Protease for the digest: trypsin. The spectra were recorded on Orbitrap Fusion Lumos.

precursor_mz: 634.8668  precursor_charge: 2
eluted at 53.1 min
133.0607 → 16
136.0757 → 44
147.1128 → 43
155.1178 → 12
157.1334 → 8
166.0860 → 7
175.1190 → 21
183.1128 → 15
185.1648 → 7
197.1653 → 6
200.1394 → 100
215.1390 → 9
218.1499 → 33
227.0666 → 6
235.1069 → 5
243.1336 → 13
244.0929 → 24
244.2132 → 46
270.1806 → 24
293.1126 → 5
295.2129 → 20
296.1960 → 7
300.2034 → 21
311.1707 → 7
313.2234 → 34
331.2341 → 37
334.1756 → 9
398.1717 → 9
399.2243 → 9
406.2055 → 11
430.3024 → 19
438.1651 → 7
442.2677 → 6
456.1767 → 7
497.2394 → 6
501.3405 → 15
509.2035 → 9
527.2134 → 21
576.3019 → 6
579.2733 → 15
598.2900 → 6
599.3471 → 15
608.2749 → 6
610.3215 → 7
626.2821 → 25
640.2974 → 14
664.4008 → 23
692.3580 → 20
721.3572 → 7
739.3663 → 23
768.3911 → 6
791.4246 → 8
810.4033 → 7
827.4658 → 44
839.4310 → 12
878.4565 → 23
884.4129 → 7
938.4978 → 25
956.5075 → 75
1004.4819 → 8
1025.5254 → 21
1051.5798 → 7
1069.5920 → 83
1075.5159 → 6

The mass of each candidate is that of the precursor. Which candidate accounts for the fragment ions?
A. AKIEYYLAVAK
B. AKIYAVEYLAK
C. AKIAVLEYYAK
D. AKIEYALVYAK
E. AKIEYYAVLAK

E, that is, AKIEYYAVLAK. How many b and y ions match? 13 for A, 10 for B, 8 for C, 11 for D and 17 for E.

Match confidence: 0.99
Fragment annotation: 136.0757 -> immonium Y | 147.1128 -> y1 | 183.1128 -> b2-NH3 | 200.1394 -> b2 | 215.1390 -> internal-IE-CO | 218.1499 -> y2 | 235.1069 -> internal-YA | 243.1336 -> internal-IE | 293.1126 -> internal-EY | 295.2129 -> b3-H2O | 296.1960 -> b3-NH3 | 313.2234 -> b3 | 331.2341 -> y3 | 334.1756 -> internal-YAV | 398.1717 -> internal-YYA | 430.3024 -> y4 | 438.1651 -> internal-EYY-H2O | 442.2677 -> b4 | 456.1767 -> internal-EYY | 497.2394 -> internal-YYAV | 501.3405 -> y5 | 527.2134 -> internal-EYYA | 599.3471 -> y10++ | 664.4008 -> y6 | 768.3911 -> b6 | 827.4658 -> y7 | 839.4310 -> b7 | 938.4978 -> b8 | 956.5075 -> y8 | 1051.5798 -> b9 | 1069.5920 -> y9